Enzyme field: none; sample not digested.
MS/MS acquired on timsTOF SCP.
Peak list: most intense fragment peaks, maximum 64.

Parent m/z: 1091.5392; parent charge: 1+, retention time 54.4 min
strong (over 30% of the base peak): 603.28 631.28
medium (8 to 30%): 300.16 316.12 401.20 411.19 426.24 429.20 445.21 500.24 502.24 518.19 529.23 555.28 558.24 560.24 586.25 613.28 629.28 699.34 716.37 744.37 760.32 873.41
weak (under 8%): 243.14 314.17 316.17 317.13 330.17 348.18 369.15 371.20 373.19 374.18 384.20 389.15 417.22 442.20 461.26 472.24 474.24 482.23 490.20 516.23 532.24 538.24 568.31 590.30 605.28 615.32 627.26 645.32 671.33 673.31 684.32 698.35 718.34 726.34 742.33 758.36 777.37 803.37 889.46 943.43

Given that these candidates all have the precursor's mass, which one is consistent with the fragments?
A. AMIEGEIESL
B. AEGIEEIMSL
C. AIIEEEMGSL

It's A: AMIEGEIESL. Matching b and y ions: 9 for A, 4 for B and 1 for C.

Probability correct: 99%
Annotated peaks: 348.18 (y3) | 461.26 (y4) | 889.46 (y8) | 316.17 (b3) | 445.21 (b4) | 502.24 (b5) | 631.28 (b6) | 744.37 (b7) | 873.41 (b8) | 330.17 (y3-H2O) | 758.36 (y7-H2O) | 613.28 (b6-H2O) | 417.22 (a4) | 474.24 (a5) | 603.28 (a6) | 716.37 (a7) | 300.16 (int(IEG)) | 316.12 (int(EGE)) | 374.18 (int(MIE)) | 429.20 (int(IEGE))